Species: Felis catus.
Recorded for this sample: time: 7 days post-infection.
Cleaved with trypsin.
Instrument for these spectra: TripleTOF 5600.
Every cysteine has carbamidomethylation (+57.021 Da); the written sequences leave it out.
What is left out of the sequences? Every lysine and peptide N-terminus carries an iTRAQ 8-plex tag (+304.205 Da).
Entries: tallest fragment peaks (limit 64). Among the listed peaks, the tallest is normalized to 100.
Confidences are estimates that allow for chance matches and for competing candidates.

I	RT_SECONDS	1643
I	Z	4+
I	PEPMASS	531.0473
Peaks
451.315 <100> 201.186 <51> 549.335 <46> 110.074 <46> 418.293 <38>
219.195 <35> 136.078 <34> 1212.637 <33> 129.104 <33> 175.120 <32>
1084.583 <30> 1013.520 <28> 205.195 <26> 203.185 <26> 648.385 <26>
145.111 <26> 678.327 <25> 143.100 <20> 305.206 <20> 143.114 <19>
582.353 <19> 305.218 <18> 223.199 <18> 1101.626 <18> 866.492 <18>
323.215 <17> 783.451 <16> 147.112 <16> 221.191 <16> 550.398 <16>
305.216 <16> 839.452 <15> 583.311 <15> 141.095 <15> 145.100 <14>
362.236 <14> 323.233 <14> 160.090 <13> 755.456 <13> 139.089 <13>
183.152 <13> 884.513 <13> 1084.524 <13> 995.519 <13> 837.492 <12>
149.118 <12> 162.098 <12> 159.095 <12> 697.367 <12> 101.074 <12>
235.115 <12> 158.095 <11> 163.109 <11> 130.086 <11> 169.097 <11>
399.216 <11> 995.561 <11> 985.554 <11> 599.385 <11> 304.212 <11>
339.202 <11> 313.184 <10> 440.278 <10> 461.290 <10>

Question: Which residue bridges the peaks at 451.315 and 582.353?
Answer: With a residue mass of 131.040, methionine (M) matches the gap of 131.038.

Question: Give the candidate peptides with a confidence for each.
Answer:
  IMPHTEAQIVDMK [very high, 99%]

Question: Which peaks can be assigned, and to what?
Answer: immonium H at 110.074; internal AQI at 313.184; b1 at 418.293; y1 at 451.315; b2 at 549.335; y2 at 582.353; a4 at 755.456; b4 at 783.451; b5-H2O at 866.492; b5 at 884.513; b6-H2O at 995.519; b6 at 1013.520; b7 at 1084.583; b8 at 1212.637

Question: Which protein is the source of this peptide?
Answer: Medium-chain acyl-CoA ligase ACSF2, mitochondrial (ACSF2, A0ABI8ADC0), residues 408 to 420.

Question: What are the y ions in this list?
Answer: y1 and y2.